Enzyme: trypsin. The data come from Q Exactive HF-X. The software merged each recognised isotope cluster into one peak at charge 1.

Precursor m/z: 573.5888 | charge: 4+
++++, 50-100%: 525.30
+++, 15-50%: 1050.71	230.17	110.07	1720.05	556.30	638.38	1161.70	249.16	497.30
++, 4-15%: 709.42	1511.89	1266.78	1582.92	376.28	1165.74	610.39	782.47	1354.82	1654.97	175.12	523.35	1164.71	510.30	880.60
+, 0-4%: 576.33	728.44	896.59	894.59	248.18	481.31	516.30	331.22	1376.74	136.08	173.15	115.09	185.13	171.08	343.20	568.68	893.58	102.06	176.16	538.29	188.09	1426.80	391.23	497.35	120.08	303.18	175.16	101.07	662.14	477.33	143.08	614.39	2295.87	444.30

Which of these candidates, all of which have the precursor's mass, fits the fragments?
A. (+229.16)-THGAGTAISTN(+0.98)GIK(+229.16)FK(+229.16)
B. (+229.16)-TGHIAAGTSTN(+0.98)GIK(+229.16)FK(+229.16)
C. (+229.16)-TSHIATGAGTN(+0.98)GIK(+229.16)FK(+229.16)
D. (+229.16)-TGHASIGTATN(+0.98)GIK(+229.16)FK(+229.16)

The answer is B, (+229.16)-TGHIAAGTSTN(+0.98)GIK(+229.16)FK(+229.16). The counts of b and y ions that match are 9 for A, 13 for B, 8 for C and 9 for D.

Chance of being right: 98%
Assigned peaks:
ion	m/z
y1	376.28
y2	523.35
y3	880.60
y4^2	497.35
y5	1050.71
y6	1165.74
y7	1266.78
y10	1511.89
y11	1582.92
b1	331.22
b3	525.30
b4	638.38
b5	709.42
a3	497.30
a4	610.39
int. AA-CO	115.09
int. AA	143.08
int. IA	185.13
imm. H	110.07
imm. F	120.08
cleaved tag	230.17